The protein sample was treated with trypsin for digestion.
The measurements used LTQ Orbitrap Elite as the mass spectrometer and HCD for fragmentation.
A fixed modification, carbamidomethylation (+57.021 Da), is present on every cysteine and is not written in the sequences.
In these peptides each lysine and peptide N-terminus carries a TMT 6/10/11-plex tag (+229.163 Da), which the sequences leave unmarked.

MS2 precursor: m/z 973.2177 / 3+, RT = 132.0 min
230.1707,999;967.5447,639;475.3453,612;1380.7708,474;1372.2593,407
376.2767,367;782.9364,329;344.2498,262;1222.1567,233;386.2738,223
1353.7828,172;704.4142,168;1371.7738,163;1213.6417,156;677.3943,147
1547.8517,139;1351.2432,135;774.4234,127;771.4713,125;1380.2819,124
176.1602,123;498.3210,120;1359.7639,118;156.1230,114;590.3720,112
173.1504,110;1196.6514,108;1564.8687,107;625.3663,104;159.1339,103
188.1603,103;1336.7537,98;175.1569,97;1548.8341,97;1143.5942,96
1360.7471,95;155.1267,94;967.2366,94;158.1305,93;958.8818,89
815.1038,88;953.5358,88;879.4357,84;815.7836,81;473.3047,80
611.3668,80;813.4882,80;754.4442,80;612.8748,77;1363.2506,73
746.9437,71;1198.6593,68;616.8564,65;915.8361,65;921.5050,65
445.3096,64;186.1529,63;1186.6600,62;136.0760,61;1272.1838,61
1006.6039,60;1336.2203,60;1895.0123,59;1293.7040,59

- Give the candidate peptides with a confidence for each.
  RSPSRPLPEVTDEYKNDVK, very strong

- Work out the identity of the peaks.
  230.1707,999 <tag ion>;967.5447,639 <parent-NH3+++>;475.3453,612 <y2>;1380.7708,474 <none>;1372.2593,407 <none>
376.2767,367 <y1>;782.9364,329 <b12++>;344.2498,262 <none>;1222.1567,233 <b17++>;386.2738,223 <b1>
1353.7828,172 <y7>;704.4142,168 <y4>;1371.7738,163 <none>;1213.6417,156 <b17-NH3++>;677.3943,147 <y7++>
1547.8517,139 <b12-NH3>;1351.2432,135 <none>;774.4234,127 <b12-NH3++>;771.4713,125 <none>;1380.2819,124 <none>
176.1602,123 <none>;498.3210,120 <none>;1359.7639,118 <none>;156.1230,114 <none>;590.3720,112 <y3>
173.1504,110 <none>;1196.6514,108 <none>;1564.8687,107 <b12>;625.3663,104 <b9++>;159.1339,103 <none>
188.1603,103 <none>;1336.7537,98 <y7-NH3>;175.1569,97 <none>;1548.8341,97 <none>;1143.5942,96 <none>
1360.7471,95 <none>;155.1267,94 <none>;967.2366,94 <none>;158.1305,93 <none>;958.8818,89 <none>
815.1038,88 <none>;953.5358,88 <none>;879.4357,84 <none>;815.7836,81 <y17+++>;473.3047,80 <b2>
611.3668,80 <none>;813.4882,80 <b5>;754.4442,80 <none>;612.8748,77 <y6++>;1363.2506,73 <none>
746.9437,71 <none>;1198.6593,68 <none>;616.8564,65 <b9-NH3++>;915.8361,65 <none>;921.5050,65 <none>
445.3096,64 <a2>;186.1529,63 <none>;1186.6600,62 <none>;136.0760,61 <immonium Y>;1272.1838,61 <none>
1006.6039,60 <b7-NH3>;1336.2203,60 <none>;1895.0123,59 <y12>;1293.7040,59 <none>